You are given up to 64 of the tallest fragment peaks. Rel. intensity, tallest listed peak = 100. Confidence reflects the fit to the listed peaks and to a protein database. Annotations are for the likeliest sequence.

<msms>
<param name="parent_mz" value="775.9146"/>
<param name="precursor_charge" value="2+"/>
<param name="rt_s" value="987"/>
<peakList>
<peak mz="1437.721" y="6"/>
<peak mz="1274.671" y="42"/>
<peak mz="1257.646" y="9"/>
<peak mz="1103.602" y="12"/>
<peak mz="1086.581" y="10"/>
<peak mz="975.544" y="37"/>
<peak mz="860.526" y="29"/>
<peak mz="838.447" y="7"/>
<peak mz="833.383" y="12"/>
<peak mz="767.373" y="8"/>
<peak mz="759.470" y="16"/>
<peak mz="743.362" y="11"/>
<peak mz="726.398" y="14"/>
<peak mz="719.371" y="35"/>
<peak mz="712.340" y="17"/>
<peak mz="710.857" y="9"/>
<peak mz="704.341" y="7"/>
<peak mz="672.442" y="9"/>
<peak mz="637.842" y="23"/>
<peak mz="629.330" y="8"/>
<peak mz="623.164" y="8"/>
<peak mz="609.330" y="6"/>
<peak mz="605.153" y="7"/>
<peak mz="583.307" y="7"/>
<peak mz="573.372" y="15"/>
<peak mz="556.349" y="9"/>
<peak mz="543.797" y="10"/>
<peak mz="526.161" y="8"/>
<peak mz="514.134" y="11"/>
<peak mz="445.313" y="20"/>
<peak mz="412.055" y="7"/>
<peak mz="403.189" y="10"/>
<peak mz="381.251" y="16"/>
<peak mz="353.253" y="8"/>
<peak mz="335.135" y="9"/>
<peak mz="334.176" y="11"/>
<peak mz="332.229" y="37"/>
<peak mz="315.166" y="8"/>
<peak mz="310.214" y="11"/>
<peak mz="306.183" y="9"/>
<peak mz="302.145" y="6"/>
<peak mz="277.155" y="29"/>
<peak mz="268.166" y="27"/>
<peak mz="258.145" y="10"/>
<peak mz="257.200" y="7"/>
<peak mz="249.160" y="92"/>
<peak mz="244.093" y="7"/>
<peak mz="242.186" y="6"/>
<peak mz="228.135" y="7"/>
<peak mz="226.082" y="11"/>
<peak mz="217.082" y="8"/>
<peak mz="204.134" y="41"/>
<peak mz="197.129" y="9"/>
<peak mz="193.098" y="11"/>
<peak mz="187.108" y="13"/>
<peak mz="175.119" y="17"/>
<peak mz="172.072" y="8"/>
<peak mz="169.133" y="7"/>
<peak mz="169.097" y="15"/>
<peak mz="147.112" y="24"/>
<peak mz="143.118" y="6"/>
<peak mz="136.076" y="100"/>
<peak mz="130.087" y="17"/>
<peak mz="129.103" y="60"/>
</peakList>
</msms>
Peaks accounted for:
  147.112 y1
  332.229 y2
  445.313 y3
  573.372 y4
  672.442 y5
  759.470 y6
  860.526 y7
  975.544 y8
  1103.602 y9
  609.330 y10²⁺
  1274.671 y11
  637.842 y11²⁺
  1437.721 y12
  719.371 y12²⁺
  277.155 b2
  334.176 b3
  129.103 y1-H2O
  130.087 y1-NH3
  556.349 y4-NH3
  1086.581 y9-NH3
  543.797 y9-NH3²⁺
  1257.646 y11-NH3
  629.330 y11-NH3²⁺
  710.857 y12-NH3²⁺
  249.160 a2
  306.183 a3
  169.097 int. SV-H2O
  172.072 int. GN
  187.108 int. SV
  217.082 int. DT
  228.135 int. VQ
  244.093 int. QD
  315.166 int. SVQ
  335.135 int. YGN
  136.076 imm Y
Proposed sequence: IYGNQDTSVQLK(cam)K
Probability correct: 0.75

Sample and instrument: enzyme=trypsin. Fragmentation by HCD; spectra measured on Q Exactive HF.